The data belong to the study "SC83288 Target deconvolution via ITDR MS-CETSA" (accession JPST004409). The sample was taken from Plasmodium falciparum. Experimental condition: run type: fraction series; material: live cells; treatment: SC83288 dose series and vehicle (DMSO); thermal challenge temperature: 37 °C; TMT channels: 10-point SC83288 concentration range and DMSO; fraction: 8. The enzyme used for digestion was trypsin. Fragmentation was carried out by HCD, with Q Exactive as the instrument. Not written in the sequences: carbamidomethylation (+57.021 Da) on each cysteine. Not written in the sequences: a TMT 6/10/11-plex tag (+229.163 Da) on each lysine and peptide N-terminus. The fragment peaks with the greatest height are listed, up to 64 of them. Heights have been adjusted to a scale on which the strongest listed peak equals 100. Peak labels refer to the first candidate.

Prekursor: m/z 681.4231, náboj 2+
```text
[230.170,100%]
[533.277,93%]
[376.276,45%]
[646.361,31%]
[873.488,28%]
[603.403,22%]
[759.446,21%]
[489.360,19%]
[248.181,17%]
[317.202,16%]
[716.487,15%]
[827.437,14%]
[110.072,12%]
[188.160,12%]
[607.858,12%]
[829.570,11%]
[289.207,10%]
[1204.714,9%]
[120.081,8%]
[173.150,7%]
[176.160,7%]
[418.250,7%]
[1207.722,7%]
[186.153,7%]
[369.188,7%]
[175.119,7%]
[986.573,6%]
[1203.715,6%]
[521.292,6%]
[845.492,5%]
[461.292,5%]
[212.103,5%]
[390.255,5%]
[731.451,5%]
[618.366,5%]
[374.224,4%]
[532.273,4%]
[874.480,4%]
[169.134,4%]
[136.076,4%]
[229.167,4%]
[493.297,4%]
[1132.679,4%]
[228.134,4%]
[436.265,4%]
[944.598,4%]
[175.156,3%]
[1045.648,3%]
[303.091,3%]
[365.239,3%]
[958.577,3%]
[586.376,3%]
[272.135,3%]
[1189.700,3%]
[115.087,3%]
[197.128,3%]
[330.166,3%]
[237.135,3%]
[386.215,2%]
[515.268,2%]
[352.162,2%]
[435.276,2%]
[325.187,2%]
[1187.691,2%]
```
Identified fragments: 376.276 = y1+, 489.360 = y2+, 603.403 = y3+, 716.487 = y4+, 829.570 = y5+, 944.598 = y6+, 1045.648 = y7+, 317.202 = b1+, 418.250 = b2+, 533.277 = b3+, 646.361 = b4+, 759.446 = b5+, 873.488 = b6+, 986.573 = b7+, 586.376 = y3-NH3+, 515.268 = b3-H2O+, 289.207 = a1+, 390.255 = a2+, 618.366 = a4+, 731.451 = a5+, 845.492 = a6+, 958.577 = a7+, 228.134 = int. LN, 330.166 = int. TDI, 230.170 = tag ion
Likeliest peptide: STDILNIK [near certain]
Modifications: only the fixed ones
Elemental formula: C55[13C]8H110N12[15N]2O18
Calculated mass: 1360.8332 Da
Share of listed intensity explained: 68%
Species: Plasmodium falciparum
Residues whose order the peaks leave open: none